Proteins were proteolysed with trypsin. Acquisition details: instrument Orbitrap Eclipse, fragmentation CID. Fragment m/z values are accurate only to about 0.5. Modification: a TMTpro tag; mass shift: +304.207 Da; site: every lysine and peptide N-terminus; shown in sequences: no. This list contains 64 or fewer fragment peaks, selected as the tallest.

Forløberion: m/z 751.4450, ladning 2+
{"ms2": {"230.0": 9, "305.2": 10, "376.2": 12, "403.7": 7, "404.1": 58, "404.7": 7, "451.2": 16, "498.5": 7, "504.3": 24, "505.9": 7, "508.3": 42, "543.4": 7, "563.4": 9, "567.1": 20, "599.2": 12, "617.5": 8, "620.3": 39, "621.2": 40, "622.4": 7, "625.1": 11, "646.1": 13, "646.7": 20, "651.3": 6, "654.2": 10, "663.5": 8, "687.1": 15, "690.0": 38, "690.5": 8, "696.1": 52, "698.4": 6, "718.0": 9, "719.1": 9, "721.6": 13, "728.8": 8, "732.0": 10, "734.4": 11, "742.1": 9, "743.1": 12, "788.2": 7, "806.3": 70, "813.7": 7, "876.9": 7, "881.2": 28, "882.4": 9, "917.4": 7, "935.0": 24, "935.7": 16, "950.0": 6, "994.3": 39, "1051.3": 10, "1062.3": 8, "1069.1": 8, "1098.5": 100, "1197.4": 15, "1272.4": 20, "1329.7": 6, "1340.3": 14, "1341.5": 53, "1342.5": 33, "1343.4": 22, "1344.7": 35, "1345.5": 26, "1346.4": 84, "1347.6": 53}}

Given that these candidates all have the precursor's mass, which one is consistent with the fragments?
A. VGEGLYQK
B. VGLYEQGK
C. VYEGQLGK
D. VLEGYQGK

VYEGQLGK (C).

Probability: 95%
Annotated peaks: 376.2 a1 | 403.7 y5++ | 404.1 b1 | 451.2 y1 | 508.3 y2 | 567.1 b2 | 621.2 y3 | 622.4 y3 13C | 696.1 b3 | 742.1 precursor-H2O++ | 806.3 y5 | 881.2 b5 | 917.4 y6-H2O | 994.3 b6 | 1051.3 b7 | 1098.5 y7